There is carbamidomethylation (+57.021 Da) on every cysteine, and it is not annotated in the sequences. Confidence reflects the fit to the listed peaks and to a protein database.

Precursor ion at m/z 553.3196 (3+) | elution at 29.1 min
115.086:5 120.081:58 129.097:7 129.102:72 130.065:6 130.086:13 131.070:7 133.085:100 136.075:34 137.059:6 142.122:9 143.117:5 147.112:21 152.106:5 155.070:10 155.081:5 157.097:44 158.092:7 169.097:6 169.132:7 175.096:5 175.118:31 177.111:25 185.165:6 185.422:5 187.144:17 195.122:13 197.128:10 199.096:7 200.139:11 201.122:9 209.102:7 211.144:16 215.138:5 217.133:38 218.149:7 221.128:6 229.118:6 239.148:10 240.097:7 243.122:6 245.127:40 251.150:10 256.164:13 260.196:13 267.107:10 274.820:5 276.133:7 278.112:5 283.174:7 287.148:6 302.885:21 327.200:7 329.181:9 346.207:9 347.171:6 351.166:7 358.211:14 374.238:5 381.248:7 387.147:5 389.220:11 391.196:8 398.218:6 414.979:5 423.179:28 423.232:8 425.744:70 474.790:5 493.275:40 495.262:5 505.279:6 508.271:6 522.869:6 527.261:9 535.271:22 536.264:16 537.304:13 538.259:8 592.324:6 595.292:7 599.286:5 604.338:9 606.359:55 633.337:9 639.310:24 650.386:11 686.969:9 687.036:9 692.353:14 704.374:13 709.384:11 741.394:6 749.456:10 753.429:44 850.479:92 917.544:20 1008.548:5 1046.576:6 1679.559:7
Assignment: LTFLHEPAVLYNLK - 0.90
Molecular formula: C80H124N18O20; Intensity explained: 21%; Cleavages seen: 10 of 13; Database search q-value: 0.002; Neutral mass: 1656.937 Da; Residues whose order the peaks leave open: L1-T2, F3-L4, P7-A8
Peaks accounted for:
y1	147.112
y2	260.196
y3	374.238
y4	537.304
y5	650.386
y6	749.456
y8	917.544
y9	1046.576
y10^2	592.324
b2	215.138
b6	741.394
b9	1008.548
y1-H2O	129.102
y1-NH3	130.086
b2-H2O	197.128
a2	187.144
F immonium	120.081
Y immonium	136.075

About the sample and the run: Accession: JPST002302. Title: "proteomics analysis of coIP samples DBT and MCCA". Sample: Mus musculus. Recorded for this sample: treatment: anti-MCCA antibody pull-down. The proteins had been digested by trypsin. Instrument used: Q Exactive. Fragmentation used: HCD.